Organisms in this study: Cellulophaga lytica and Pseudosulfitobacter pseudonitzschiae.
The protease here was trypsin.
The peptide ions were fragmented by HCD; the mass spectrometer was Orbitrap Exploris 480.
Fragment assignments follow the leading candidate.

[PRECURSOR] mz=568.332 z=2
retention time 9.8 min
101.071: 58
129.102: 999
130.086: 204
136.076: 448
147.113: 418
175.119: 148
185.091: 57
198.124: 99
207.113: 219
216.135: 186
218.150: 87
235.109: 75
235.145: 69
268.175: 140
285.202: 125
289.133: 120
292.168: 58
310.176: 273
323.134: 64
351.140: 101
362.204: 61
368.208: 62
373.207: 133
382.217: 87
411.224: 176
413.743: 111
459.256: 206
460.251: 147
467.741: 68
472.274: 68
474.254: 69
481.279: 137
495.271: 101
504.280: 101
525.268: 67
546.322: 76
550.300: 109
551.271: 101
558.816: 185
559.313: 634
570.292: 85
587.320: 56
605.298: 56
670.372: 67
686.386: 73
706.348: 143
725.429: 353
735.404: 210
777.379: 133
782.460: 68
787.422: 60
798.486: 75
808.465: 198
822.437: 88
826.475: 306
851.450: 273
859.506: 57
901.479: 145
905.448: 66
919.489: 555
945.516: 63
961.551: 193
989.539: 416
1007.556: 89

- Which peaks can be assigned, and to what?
  129.102 is y1-H2O, 130.086 is y1-NH3, 136.076 is immonium Y, 147.113 is y1, 268.175 is b2-NH3, 285.202 is b2, 292.168 is y2-H2O, 310.176 is y2, 411.224 is y3, 413.743 is b7(2+), 495.271 is b8(2+), 504.280 is y8(2+), 725.429 is b6, 798.486 is a7, 808.465 is b7-H2O, 826.475 is b7, 851.450 is y7, 961.551 is a8, 989.539 is b8, 1007.556 is y8

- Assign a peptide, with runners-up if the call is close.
  KRPTLETYK
Confidence in the match: 99%
Probably co-isolated: SKPSPIYSQK, charge 2, m/z 567.81; its peaks: 216.135 is b2, 362.204 is y3, 525.268 is y4, 735.404 is y6, 822.437 is y7, 919.489 is y8